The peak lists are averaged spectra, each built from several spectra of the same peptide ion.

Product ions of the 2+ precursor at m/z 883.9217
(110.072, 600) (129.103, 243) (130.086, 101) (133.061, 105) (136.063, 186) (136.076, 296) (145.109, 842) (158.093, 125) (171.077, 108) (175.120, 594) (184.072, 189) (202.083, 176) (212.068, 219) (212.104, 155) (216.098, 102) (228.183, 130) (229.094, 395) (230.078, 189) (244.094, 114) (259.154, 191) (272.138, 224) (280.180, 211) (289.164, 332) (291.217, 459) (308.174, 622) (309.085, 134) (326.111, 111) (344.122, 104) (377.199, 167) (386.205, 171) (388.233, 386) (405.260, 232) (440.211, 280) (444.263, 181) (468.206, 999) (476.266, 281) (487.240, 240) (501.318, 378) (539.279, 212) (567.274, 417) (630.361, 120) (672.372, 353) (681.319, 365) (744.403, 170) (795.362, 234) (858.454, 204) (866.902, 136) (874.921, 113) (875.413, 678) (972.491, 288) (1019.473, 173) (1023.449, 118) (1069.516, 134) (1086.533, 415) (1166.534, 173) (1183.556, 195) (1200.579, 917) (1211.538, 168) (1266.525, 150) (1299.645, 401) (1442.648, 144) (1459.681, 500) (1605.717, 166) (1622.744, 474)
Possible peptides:
  [+144.1021]-YC[+57.0215]VNNNNNEIVNR [0.99]
PTMs: an iTRAQ 4-plex tag on the N-terminus and carbamidomethylation on C2
Molecular formula: C69[13C]3H115N24[15N]O25S
Calculated monoisotopic mass: 1765.8288 Da
Order not shown by the fragments: none
Peak assignments: 175.12 y1 +R, 289.16 y2 +N, 388.23 y3 +V, 501.32 y4 +I, 630.36 y5 +E, 744.40 y6 +N, 858.45 y7 +N, 972.49 y8 +N, 1086.53 y9 +N, 1200.58 y10 +N, 1299.65 y11 +V, 1459.68 y12 +C[+57.0215], 308.17 b1 +[+144.1021]-Y, 468.21 b2 +C[+57.0215], 567.27 b3 +V, 681.32 b4 +N, 795.36 b5 +N, 1023.45 b7 +NN, 1266.53 b9 +NE, 158.09 y1-17, 272.14 y2-17, 1069.52 y9-17, 1183.56 y10-17, 1442.65 y12-17, 280.18 a1, 440.21 a2, 539.28 a3, 874.92 precursor-18^2, 875.41 precursor-17^2, 216.10 internal NE-28, 229.09 internal NN, 244.09 internal NE, 136.08 Y immonium, 145.11 whole tag

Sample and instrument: Derived from Plasmodium falciparum. The data were collected using HCD fragmentation.